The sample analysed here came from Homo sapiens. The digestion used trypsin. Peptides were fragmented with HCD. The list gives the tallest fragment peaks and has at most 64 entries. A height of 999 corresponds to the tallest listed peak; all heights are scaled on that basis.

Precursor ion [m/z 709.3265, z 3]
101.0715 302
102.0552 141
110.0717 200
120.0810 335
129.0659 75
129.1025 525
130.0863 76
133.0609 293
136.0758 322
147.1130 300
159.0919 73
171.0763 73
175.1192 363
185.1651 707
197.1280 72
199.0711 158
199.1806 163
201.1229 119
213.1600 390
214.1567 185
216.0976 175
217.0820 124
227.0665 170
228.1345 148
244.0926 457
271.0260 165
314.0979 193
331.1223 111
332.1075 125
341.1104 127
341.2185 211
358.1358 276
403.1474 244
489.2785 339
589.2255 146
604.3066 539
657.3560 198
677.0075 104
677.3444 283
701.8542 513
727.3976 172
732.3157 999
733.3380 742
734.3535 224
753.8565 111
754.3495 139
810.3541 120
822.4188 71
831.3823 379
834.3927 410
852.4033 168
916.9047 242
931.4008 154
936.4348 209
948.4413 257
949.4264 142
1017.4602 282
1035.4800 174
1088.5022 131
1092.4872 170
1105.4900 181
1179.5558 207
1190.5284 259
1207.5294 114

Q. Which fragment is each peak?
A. 175.12 = y(1) | 489.28 = y(4) | 604.31 = y(5) | 733.34 = y(6) | 834.39 = y(7) | 948.44 = y(8) | 1035.48 = y(9) | 1092.49 = y(10) | 1207.53 = y(11) | 213.16 = b(2) | 341.22 = b(3) | 931.40 = y(8)-17 | 1017.46 = b(9)-17 | 185.17 = a(2) | 314.10 = internal EDS-18 | 331.12 = internal SQD | 332.11 = internal EDS | 101.07 = Q immonium | 102.06 = E immonium | 120.08 = F immonium

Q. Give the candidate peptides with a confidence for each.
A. IVQSQDFTDGSNTEDSNLR (near certain, 99%)

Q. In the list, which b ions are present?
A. b2 and b3.